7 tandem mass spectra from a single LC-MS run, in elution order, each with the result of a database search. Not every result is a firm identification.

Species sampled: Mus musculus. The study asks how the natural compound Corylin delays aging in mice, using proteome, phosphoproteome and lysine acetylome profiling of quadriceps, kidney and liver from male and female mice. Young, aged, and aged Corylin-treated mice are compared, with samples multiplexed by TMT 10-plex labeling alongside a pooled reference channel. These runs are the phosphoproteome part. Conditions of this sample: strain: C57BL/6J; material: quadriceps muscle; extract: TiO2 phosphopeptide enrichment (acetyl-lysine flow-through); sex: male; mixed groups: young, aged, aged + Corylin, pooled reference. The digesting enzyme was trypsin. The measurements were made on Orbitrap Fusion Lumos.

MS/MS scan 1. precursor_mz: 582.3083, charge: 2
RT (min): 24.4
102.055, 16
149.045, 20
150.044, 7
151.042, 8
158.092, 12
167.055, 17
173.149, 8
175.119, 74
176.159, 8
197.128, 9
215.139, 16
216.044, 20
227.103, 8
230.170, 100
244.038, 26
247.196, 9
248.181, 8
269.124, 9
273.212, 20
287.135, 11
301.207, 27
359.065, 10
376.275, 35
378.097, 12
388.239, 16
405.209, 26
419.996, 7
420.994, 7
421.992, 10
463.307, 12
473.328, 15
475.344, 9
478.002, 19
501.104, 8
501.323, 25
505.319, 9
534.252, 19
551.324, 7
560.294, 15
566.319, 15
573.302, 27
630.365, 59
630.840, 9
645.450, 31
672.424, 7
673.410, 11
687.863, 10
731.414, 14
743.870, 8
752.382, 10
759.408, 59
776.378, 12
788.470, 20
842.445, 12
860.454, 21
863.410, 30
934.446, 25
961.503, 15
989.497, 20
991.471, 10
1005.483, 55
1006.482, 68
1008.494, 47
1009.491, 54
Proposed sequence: [+229.1629]-ASLEQ[+0.9840]TER, 99%
Annotation:
102.055, 16 imm(E)
149.045, 20 n/a
150.044, 7 n/a
151.042, 8 n/a
158.092, 12 y1-NH3
167.055, 17 n/a
173.149, 8 n/a
175.119, 74 y1
176.159, 8 n/a
197.128, 9 n/a
215.139, 16 n/a
216.044, 20 n/a
227.103, 8 n/a
230.170, 100 intact tag
244.038, 26 n/a
247.196, 9 n/a
248.181, 8 n/a
269.124, 9 n/a
273.212, 20 a1
287.135, 11 y2-NH3
301.207, 27 b1
359.065, 10 n/a
376.275, 35 n/a
378.097, 12 n/a
388.239, 16 b2
405.209, 26 y3
419.996, 7 n/a
420.994, 7 n/a
421.992, 10 n/a
463.307, 12 n/a
473.328, 15 a3
475.344, 9 n/a
478.002, 19 n/a
501.104, 8 n/a
501.323, 25 b3
505.319, 9 n/a
534.252, 19 y4
551.324, 7 n/a
560.294, 15 n/a
566.319, 15 n/a
573.302, 27 precursor-H2O(2+)
630.365, 59 b4
630.840, 9 n/a
645.450, 31 n/a
672.424, 7 n/a
673.410, 11 n/a
687.863, 10 n/a
731.414, 14 a5
743.870, 8 n/a
752.382, 10 n/a
759.408, 59 b5
776.378, 12 y6
788.470, 20 n/a
842.445, 12 b6-H2O
860.454, 21 b6
863.410, 30 y7
934.446, 25 n/a
961.503, 15 a7
989.497, 20 b7
991.471, 10 n/a
1005.483, 55 n/a
1006.482, 68 n/a
1008.494, 47 n/a
1009.491, 54 n/a

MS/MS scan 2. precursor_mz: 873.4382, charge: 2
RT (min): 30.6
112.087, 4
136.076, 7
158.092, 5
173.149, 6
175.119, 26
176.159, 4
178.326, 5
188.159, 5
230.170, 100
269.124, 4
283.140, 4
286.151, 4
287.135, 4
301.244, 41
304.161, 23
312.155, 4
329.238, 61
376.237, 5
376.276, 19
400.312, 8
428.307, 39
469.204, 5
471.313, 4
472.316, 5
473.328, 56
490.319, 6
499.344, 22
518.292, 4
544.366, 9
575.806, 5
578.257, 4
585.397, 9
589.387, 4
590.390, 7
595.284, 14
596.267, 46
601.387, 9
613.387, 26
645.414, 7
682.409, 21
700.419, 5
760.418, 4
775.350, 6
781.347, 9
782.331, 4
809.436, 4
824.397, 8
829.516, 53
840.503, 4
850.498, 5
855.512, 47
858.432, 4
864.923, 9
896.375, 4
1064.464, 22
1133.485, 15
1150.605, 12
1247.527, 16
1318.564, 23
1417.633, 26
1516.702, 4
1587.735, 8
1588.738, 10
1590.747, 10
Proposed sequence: unknown

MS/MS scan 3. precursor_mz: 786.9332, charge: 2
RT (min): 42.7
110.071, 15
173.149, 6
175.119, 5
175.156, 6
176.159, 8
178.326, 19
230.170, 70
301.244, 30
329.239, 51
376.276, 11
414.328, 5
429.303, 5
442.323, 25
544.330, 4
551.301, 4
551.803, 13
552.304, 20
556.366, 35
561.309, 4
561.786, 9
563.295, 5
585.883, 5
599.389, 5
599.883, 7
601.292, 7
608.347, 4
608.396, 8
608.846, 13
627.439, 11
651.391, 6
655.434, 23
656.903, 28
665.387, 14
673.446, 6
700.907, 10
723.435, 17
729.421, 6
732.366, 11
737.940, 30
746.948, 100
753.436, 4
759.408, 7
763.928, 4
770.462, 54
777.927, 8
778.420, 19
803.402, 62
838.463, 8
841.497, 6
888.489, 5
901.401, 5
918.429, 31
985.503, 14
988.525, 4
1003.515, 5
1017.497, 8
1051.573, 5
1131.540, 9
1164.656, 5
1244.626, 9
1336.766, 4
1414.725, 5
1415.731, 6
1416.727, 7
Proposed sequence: [+229.1629]-VINVNAK[+229.1629]NY[+79.9663], 99%
Annotation:
110.071, 15 n/a
173.149, 6 n/a
175.119, 5 n/a
175.156, 6 n/a
176.159, 8 n/a
178.326, 19 n/a
230.170, 70 intact tag
301.244, 30 a1
329.239, 51 b1
376.276, 11 n/a
414.328, 5 a2
429.303, 5 n/a
442.323, 25 b2
544.330, 4 n/a
551.301, 4 n/a
551.803, 13 n/a
552.304, 20 n/a
556.366, 35 b3
561.309, 4 n/a
561.786, 9 n/a
563.295, 5 n/a
585.883, 5 n/a
599.389, 5 b7(2+)
599.883, 7 n/a
601.292, 7 n/a
608.347, 4 n/a
608.396, 8 n/a
608.846, 13 n/a
627.439, 11 a4
651.391, 6 n/a
655.434, 23 b4
656.903, 28 n/a
665.387, 14 n/a
673.446, 6 n/a
700.907, 10 n/a
723.435, 17 n/a
729.421, 6 n/a
732.366, 11 n/a
737.940, 30 precursor-H3PO4(2+)
746.948, 100 n/a
753.436, 4 n/a
759.408, 7 n/a
763.928, 4 n/a
770.462, 54 n/a
777.927, 8 precursor-H2O(2+)
778.420, 19 precursor-NH3(2+)
803.402, 62 n/a
838.463, 8 n/a
841.497, 6 n/a
888.489, 5 n/a
901.401, 5 y5-NH3
918.429, 31 y5
985.503, 14 n/a
988.525, 4 n/a
1003.515, 5 n/a
1017.497, 8 y6
1051.573, 5 n/a
1131.540, 9 y7
1164.656, 5 n/a
1244.626, 9 y8
1336.766, 4 n/a
1414.725, 5 n/a
1415.731, 6 n/a
1416.727, 7 n/a

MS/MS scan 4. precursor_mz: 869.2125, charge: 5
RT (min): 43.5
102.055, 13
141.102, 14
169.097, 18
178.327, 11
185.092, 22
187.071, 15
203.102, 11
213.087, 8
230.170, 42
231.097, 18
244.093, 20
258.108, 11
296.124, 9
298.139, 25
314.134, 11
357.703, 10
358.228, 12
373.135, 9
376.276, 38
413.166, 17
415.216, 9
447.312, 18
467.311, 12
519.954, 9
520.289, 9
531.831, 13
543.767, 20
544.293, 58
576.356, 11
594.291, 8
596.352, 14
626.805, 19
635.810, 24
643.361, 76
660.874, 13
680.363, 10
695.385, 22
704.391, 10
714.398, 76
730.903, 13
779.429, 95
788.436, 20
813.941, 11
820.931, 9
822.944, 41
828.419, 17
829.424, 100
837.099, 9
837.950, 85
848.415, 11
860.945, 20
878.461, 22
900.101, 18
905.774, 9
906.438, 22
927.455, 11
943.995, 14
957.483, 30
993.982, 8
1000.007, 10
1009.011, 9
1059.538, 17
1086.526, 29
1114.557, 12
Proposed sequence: [+229.1629]-QADVADQQ[+0.9840]TTELPAENGETENQS[+79.9663]PASEEEK[+229.1629]EAK[+229.1629], 70%; else [+229.1629]-QADVADQQTTELPAENGETENQSPAS[+79.9663]EEEK[+229.1629]EAK[+229.1629] selected as M+1, 15%; else other, 15%
Annotation, assuming the first:
102.055, 13 imm(E)
141.102, 14 internal PA-CO
169.097, 18 internal PA
178.327, 11 n/a
185.092, 22 internal TT-H2O
187.071, 15 internal AD
203.102, 11 internal TT
213.087, 8 internal Q[+0.9840]T-H2O
230.170, 42 intact tag
231.097, 18 internal Q[+0.9840]T
244.093, 20 internal DQ
258.108, 11 internal QQ[+0.9840]
296.124, 9 n/a
298.139, 25 internal PAE
314.134, 11 n/a
357.703, 10 n/a
358.228, 12 b1
373.135, 9 internal DQQ[+0.9840]
376.276, 38 y1
413.166, 17 n/a
415.216, 9 n/a
447.312, 18 y2
467.311, 12 y4(2+)
519.954, 9 n/a
520.289, 9 n/a
531.831, 13 y5(2+)
543.767, 20 n/a
544.293, 58 b3
576.356, 11 y3
594.291, 8 n/a
596.352, 14 y6(2+)
626.805, 19 n/a
635.810, 24 n/a
643.361, 76 b4
660.874, 13 y7(2+)
680.363, 10 n/a
695.385, 22 y8-H2O(2+)
704.391, 10 y8(2+)
714.398, 76 b5
730.903, 13 y9-H2O(2+)
779.429, 95 y10-H2O(2+)
788.436, 20 y10(2+)
813.941, 11 n/a
820.931, 9 n/a
822.944, 41 y11-H3PO4(2+)
828.419, 17 n/a
829.424, 100 b6
837.099, 9 n/a
837.950, 85 n/a
848.415, 11 n/a
860.945, 20 n/a
878.461, 22 n/a
900.101, 18 n/a
905.774, 9 n/a
906.438, 22 n/a
927.455, 11 y12-NH3(2+)
943.995, 14 y13-H3PO4(2+)
957.483, 30 b7
993.982, 8 n/a
1000.007, 10 n/a
1009.011, 9 n/a
1059.538, 17 n/a
1086.526, 29 b8
1114.557, 12 n/a

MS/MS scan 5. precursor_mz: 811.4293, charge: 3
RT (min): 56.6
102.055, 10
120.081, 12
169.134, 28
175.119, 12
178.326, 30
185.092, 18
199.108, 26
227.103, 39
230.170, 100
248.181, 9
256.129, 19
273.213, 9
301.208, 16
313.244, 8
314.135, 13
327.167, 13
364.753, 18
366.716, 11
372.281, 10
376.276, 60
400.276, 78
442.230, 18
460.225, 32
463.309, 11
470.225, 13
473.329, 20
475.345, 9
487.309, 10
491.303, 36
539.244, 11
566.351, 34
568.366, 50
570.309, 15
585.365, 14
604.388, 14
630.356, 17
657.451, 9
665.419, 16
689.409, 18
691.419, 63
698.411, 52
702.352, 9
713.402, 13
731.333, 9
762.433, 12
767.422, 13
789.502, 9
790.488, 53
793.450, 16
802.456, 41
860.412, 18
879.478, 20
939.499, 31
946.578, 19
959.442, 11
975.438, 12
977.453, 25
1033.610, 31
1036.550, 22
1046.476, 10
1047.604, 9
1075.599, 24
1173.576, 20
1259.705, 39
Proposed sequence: [+229.1629]-AVPS[+79.9663]PSEPVPESGVVSIK[+229.1629]D, 95%
Annotation:
102.055, 10 imm(E)
120.081, 12 n/a
169.134, 28 n/a
175.119, 12 n/a
178.326, 30 n/a
185.092, 18 n/a
199.108, 26 n/a
227.103, 39 n/a
230.170, 100 intact tag
248.181, 9 n/a
256.129, 19 n/a
273.213, 9 a1
301.208, 16 b1
313.244, 8 n/a
314.135, 13 internal PSE
327.167, 13 n/a
364.753, 18 n/a
366.716, 11 n/a
372.281, 10 a2
376.276, 60 n/a
400.276, 78 b2
442.230, 18 n/a
460.225, 32 n/a
463.309, 11 n/a
470.225, 13 internal PESGV
473.329, 20 n/a
475.345, 9 n/a
487.309, 10 n/a
491.303, 36 y2
539.244, 11 n/a
566.351, 34 b4-H3PO4
568.366, 50 n/a
570.309, 15 n/a
585.365, 14 n/a
604.388, 14 y3
630.356, 17 y10(2+)
657.451, 9 internal VSIK[+229.1629]
665.419, 16 n/a
689.409, 18 n/a
691.419, 63 y4
698.411, 52 n/a
702.352, 9 n/a
713.402, 13 n/a
731.333, 9 n/a
762.433, 12 n/a
767.422, 13 n/a
789.502, 9 n/a
790.488, 53 y5
793.450, 16 n/a
802.456, 41 n/a
860.412, 18 n/a
879.478, 20 b7-H3PO4
939.499, 31 n/a
946.578, 19 y7
959.442, 11 b7-H2O
975.438, 12 n/a
977.453, 25 b7
1033.610, 31 y8
1036.550, 22 n/a
1046.476, 10 n/a
1047.604, 9 n/a
1075.599, 24 b9-H3PO4
1173.576, 20 b9
1259.705, 39 y10

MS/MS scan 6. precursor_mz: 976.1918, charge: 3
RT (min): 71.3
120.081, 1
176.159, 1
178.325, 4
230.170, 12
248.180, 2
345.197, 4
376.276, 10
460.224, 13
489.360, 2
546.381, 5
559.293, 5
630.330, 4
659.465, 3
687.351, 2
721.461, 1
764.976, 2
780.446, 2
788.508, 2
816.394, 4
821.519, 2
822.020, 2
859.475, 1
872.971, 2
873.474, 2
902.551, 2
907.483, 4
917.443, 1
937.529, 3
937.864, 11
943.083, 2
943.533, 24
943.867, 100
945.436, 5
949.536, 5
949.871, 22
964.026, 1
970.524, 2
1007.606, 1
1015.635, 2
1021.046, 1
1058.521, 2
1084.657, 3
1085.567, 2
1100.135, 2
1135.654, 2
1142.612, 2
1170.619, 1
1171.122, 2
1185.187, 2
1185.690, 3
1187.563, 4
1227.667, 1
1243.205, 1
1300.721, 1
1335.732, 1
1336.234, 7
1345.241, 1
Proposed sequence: [+229.1629]-DN[+0.9840]VAGEELELS[+79.9663]K[+229.1629]SLNELGIK[+229.1629], 90%
Annotation:
120.081, 1 n/a
176.159, 1 n/a
178.325, 4 n/a
230.170, 12 intact tag
248.180, 2 n/a
345.197, 4 b1
376.276, 10 y1
460.224, 13 b2
489.360, 2 y2
546.381, 5 y3
559.293, 5 b3
630.330, 4 b4
659.465, 3 y4
687.351, 2 b5
721.461, 1 y9-H2O(2+)
764.976, 2 y10-H3PO4(2+)
780.446, 2 n/a
788.508, 2 y5
816.394, 4 b6
821.519, 2 y11-H3PO4(2+)
822.020, 2 y11-H3PO4(2+) iso1
859.475, 1 n/a
872.971, 2 n/a
873.474, 2 n/a
902.551, 2 y6
907.483, 4 b13-H3PO4(2+)
917.443, 1 a7
937.529, 3 n/a
937.864, 11 n/a
943.083, 2 n/a
943.533, 24 precursor-H3PO4(3+)
943.867, 100 n/a
945.436, 5 b7
949.536, 5 n/a
949.871, 22 n/a
964.026, 1 b14-H3PO4(2+)
970.524, 2 precursor-NH3(3+)
1007.606, 1 n/a
1015.635, 2 y7
1021.046, 1 b15-H3PO4(2+)
1058.521, 2 b8
1084.657, 3 y8-H2O
1085.567, 2 b16-H3PO4(2+)
1100.135, 2 y16-H3PO4(2+)
1135.654, 2 y17-H3PO4(2+)
1142.612, 2 n/a
1170.619, 1 b18-H3PO4(2+)
1171.122, 2 b18-H3PO4(2+) iso1
1185.187, 2 y18-H3PO4(2+)
1185.690, 3 y18-H3PO4(2+) iso1
1187.563, 4 b9
1227.667, 1 n/a
1243.205, 1 n/a
1300.721, 1 n/a
1335.732, 1 n/a
1336.234, 7 n/a
1345.241, 1 n/a

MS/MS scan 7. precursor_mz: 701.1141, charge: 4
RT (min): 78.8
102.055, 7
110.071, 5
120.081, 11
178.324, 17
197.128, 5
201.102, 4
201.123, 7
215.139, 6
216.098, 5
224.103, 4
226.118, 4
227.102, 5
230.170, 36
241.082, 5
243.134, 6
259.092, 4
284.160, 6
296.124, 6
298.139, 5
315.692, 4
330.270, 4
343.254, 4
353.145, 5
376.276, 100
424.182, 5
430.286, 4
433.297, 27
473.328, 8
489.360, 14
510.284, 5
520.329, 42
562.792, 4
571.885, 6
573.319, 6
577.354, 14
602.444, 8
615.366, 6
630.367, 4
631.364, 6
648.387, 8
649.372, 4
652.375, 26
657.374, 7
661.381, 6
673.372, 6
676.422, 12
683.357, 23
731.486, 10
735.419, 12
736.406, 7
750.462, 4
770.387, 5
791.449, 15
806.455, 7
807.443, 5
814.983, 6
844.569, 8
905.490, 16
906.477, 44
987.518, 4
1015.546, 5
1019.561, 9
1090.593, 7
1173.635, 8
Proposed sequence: [+229.1629]-ISFVDN[+0.9840]IATLQLGS[+79.9663]PEASQSGK[+229.1629], 90%
Annotation:
102.055, 7 imm(E)
110.071, 5 n/a
120.081, 11 imm(F)
178.324, 17 n/a
197.128, 5 internal TL-H2O
201.102, 4 n/a
201.123, 7 n/a
215.139, 6 internal TL
216.098, 5 internal SQ
224.103, 4 n/a
226.118, 4 n/a
227.102, 5 internal PE
230.170, 36 intact tag
241.082, 5 n/a
243.134, 6 n/a
259.092, 4 n/a
284.160, 6 n/a
296.124, 6 n/a
298.139, 5 internal PEA
315.692, 4 y4-H2O(2+)
330.270, 4 n/a
343.254, 4 b1
353.145, 5 n/a
376.276, 100 y1
424.182, 5 n/a
430.286, 4 b2
433.297, 27 y2
473.328, 8 n/a
489.360, 14 n/a
510.284, 5 n/a
520.329, 42 y3
562.792, 4 n/a
571.885, 6 n/a
573.319, 6 n/a
577.354, 14 b3
602.444, 8 n/a
615.366, 6 n/a
630.367, 4 n/a
631.364, 6 y4-NH3
648.387, 8 y4
649.372, 4 n/a
652.375, 26 n/a
657.374, 7 n/a
661.381, 6 n/a
673.372, 6 n/a
676.422, 12 b4
683.357, 23 n/a
731.486, 10 n/a
735.419, 12 y5
736.406, 7 n/a
750.462, 4 n/a
770.387, 5 n/a
791.449, 15 b5
806.455, 7 y6
807.443, 5 y14-H3PO4(2+)
814.983, 6 n/a
844.569, 8 n/a
905.490, 16 n/a
906.477, 44 b6
987.518, 4 n/a
1015.546, 5 n/a
1019.561, 9 b7
1090.593, 7 b8
1173.635, 8 b9-H2O